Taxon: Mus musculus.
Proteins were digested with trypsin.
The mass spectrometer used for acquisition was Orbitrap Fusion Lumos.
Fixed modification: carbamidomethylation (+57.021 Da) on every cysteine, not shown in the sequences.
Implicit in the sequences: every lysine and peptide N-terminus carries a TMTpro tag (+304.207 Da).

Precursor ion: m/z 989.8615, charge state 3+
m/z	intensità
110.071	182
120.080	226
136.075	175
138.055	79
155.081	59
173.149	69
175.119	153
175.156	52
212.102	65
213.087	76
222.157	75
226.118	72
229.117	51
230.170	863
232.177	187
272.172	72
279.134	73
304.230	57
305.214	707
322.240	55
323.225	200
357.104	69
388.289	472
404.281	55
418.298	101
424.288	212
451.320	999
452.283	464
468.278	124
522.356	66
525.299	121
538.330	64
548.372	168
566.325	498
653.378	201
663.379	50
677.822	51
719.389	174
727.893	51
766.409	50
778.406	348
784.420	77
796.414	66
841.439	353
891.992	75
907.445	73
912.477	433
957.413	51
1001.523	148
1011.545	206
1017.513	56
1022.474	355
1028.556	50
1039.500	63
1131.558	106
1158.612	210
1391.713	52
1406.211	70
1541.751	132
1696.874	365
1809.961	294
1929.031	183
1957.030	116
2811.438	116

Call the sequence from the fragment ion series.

The precursor is at m/z 989.8615, its charge is 3+, and its neutral mass is 2966.563 Da.

The y ladder begins at 19.018 (water plus a proton) and is read from the C-terminus:
y1 451.320: +432.302 = K(+304.21)
y3 653.378: +202.058 = a mass that would fit A + M, or D + S
y4 784.420: +131.042 = M
y5 841.439: +57.019 = G
y6 912.477: +71.038 = A
y7 1011.545: +99.068 = V
y8 1158.612: +147.067 = F
Between the last y ion and the whole peptide (MH+): 1808.96 = a gap that this step does not resolve

b ions, from the N-terminus, starting at a proton (1.007):
b1 452.283: +451.276 = F with the terminal +304.21
b2 566.325: +114.042 = N
b3 663.379: +97.054 = P
b4 778.406: +115.027 = D
b5 907.445: +129.039 = E
b6 1022.474: +115.029 = D
b 1696.874: +674.400 = a gap that this step does not resolve
b 1809.961: +113.087 = L/I
b 1957.030: +147.069 = F

That gives FNPDED<gap 674.400>LFVAGM<gap 202.058>K; these steps do not settle the rest. Read L as L or I.

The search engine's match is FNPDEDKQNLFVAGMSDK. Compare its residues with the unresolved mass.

- K(tmtpro)QN: calculated 674.404, observed 674.400
- SD: calculated 202.059, observed 202.058
Whole peptide: calculated 2966.563 Da, measured 2966.563.

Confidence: confident, 99%
Marked peaks:
120.080  imm(F)
212.102  internal NP
213.087  internal PD
305.214  cleaved tag
424.288  a1
451.320  y1
452.283  b1
538.330  a2
566.325  b2
653.378  y3
663.379  b3
727.893  b7(2+)
766.409  y4-H2O
778.406  b4
784.420  y4
841.439  y5
907.445  b5
912.477  y6
1011.545  y7
1017.513  internal PDEDKQ
1022.474  b6
1028.556  b12(2+)
1158.612  y8
1696.874  b9
1809.961  b10
1929.031  a11
1957.030  b11